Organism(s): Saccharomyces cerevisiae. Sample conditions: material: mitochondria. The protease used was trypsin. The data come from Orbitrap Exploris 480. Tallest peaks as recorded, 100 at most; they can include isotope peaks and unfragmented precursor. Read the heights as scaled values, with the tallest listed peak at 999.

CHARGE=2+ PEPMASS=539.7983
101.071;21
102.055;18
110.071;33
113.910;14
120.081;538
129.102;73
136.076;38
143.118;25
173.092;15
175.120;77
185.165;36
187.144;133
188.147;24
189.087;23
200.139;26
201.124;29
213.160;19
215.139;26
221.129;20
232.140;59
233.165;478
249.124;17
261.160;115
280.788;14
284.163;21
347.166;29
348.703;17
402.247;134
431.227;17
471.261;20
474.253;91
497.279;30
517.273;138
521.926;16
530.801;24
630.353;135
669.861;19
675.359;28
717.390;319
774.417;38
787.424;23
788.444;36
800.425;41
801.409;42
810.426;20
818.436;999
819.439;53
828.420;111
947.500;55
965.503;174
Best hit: LFTSLDNIR (confidence 0.99)
PTMs: none | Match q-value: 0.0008 | Precursor neutral mass: 1077.582 Da | Order taken from the database: N7-I8
Marked peaks:
mz,ion
818.44,y7
120.08,immonium F
233.17,a2
717.39,y6
965.50,y8
517.27,y4
630.35,y5
402.25,y3
261.16,b2
474.25,y8-H2O^2
175.12,y1
947.50,y8-H2O
819.44,y7 13C
801.41,y7-NH3
800.43,y7-H2O
201.12,internal SL
530.80,precursor-H2O^2
189.09,internal TS
221.13,internal FT-CO
249.12,internal FT
431.23,b4-H2O